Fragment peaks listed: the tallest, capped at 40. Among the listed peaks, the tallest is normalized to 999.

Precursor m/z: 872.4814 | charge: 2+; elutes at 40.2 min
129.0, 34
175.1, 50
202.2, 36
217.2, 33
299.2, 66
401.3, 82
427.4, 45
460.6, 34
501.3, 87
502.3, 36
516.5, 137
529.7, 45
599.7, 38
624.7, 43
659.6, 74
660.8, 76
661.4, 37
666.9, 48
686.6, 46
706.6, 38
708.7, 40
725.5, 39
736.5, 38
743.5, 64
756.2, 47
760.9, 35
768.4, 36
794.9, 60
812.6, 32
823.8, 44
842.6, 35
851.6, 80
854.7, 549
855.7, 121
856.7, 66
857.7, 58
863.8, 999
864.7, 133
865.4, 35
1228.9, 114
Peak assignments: 175.1 -> y1 | 401.3 -> y3 | 516.5 -> y4 | 863.8 -> precursor-H2O++ | 1228.9 -> b11
Rank 1: SAVVRPRPSYDDLIR
Reliability: 0.85
Also possible: n/a
Formula: C76H126N24O23
Calculated monoisotopic mass: 1742.9428 Da
Precursor mass error: +3.1 ppm
Share of listed intensity explained: 37%
Protein: Diaminopimelate decarboxylase (lysA, A0A1S1NZ40)
Residues: 399-413
Protein's organism: Methylorubrum extorquens
Precursor neutral mass: 1742.948 Da

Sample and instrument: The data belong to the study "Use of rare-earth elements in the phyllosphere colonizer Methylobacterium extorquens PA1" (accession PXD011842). Sample: Methylorubrum extorquens PA1. Sample details: strain: PA1; material: bacterial cells. Proteolysis: trypsin. Instrument used: Orbitrap Fusion. Fragmentation used: HCD. Expect fragment mass errors of up to 0.5 m/z.